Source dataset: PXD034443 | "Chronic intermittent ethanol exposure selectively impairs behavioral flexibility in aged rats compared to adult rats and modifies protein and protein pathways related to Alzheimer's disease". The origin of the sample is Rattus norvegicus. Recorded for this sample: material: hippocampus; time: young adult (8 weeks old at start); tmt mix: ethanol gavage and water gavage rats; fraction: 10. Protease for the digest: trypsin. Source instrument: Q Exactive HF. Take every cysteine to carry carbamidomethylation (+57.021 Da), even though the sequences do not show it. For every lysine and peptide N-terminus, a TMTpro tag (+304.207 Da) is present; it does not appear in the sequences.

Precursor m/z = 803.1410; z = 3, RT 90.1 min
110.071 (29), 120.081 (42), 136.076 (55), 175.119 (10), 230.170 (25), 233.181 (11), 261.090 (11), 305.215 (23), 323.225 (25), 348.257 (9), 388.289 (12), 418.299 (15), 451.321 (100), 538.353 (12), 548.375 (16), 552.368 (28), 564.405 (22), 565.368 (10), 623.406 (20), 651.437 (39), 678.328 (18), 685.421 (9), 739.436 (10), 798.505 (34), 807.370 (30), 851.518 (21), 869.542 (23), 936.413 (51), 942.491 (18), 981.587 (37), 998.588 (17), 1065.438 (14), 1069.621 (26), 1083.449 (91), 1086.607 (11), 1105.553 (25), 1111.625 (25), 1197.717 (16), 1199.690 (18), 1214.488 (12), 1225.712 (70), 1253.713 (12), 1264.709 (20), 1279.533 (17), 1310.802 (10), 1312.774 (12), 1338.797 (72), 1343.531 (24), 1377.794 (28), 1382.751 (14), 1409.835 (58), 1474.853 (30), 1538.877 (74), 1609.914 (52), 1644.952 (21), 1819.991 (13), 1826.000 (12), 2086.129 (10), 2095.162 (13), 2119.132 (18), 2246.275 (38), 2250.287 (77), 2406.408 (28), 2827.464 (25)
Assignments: 120.081 F immonium, 305.215 cleaved tag, 451.321 y1, 564.405 y2, 651.437 y3, 798.505 y4, 869.542 y5, 981.587 b3, 998.588 y6, 1069.621 y7, 1197.717 a5, 1225.712 b5, 1310.802 a6, 1338.797 b6, 1409.835 b7, 1538.877 b8, 1609.914 b9, 1826.000 b11-18
Hits:
1. EKDMLLAEAFSLK (very high, 99%)
Modifications: only the fixed ones; Elemental formula: C91[13C]21H186N18[15N]6O30S; Matched intensity: 41%; Bond coverage: 9 of 12; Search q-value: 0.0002; Protein match: Unconventional myosin-XVIIIa (Myo18a, D3ZFD0); Organism: Rattus norvegicus; Measured neutral mass: 2406.401 Da; Order taken from the database: E1-D3, M4-L5